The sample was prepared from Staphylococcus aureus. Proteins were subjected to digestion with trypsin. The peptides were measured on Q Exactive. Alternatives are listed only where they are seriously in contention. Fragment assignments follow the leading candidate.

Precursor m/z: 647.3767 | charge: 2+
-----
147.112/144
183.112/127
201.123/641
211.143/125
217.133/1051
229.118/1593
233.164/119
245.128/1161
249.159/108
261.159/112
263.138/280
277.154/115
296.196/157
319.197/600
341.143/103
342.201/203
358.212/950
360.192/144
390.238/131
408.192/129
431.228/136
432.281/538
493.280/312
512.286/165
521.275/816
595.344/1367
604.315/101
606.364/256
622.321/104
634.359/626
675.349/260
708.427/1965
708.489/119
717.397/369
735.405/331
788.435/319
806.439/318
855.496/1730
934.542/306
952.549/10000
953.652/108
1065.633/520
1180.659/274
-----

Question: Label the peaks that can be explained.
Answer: 147.112 [y1]; 319.197 [y3]; 432.281 [y4]; 595.344 [y5]; 708.427 [y6]; 855.496 [y7]; 952.549 [y8]; 1065.633 [y9]; 1180.659 [y10]; 229.118 [b2]; 342.201 [b3]; 934.542 [y8-H2O]; 201.123 [a2]; 211.143 [IP internal]; 217.133 [PF-CO internal]; 233.164 [FI-CO internal]; 245.128 [PF internal]; 249.159 [IY-CO internal]; 261.159 [FI internal]; 277.154 [IY internal]; 358.212 [IPF internal]; 390.238 [IYL internal]; 521.275 [PFIY internal]; 634.359 [PFIYL internal]; 735.405 [PFIYLT internal]

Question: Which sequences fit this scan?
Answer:
1) LDIPFIYLTAK (high, 99%)

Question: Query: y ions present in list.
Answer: y1, y3, y4, y5, y6, y7, y8, y9 and y10.

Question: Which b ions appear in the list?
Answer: b2 and b3.

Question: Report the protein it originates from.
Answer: Response regulator SaeR (saeR, Q99VR7), residues 71 to 81.